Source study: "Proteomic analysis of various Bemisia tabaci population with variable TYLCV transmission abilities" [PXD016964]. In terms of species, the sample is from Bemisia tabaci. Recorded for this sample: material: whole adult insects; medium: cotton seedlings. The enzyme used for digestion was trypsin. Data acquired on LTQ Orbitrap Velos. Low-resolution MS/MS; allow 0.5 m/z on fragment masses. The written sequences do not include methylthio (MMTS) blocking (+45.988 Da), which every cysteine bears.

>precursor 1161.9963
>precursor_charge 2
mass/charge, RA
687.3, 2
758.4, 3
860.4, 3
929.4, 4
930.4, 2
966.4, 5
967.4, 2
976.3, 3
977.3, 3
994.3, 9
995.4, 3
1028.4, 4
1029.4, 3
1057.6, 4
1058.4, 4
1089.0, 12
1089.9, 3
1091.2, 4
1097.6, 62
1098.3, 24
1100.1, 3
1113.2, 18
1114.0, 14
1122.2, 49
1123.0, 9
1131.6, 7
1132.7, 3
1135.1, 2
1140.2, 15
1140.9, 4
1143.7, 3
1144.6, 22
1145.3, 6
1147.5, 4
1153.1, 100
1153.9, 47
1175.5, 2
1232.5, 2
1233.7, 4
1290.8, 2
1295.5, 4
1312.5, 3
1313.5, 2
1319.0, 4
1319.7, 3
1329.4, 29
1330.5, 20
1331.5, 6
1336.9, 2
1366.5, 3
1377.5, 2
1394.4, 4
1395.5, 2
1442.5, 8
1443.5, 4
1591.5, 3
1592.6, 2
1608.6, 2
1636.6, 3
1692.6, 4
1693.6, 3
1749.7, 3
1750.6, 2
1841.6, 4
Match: ERPVCTCLPGFVGNALSYCR
Conf.: 0.90
PTMs: only the fixed ones; Monoisotopic mass: 2321.9910 Da; Error: -5.6 ppm; Cleavages seen: 12 of 19; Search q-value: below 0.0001
Peak annotations:
966.4	a8
976.3	b8-H2O
994.3	b8
995.4	b8 isotope
1028.4	y9
1029.4	y9 isotope
1089.0	y19-NH3^2 or y19-H2O^2
1091.2	b9
1097.6	y19^2
1153.1	precursor-H2O^2
1175.5	y10
1232.5	y11
1295.5	b11
1312.5	y12-NH3
1313.5	y12-NH3 isotope
1329.4	y12
1330.5	y12 isotope
1366.5	a12
1394.4	b12
1395.5	b12 isotope
1442.5	y13
1443.5	y13 isotope
1591.5	y14
1592.6	y14 isotope
1608.6	a15
1636.6	b15
1692.6	y15
1693.6	y15 isotope
1749.7	b16
1750.6	b16 isotope
1841.6	y16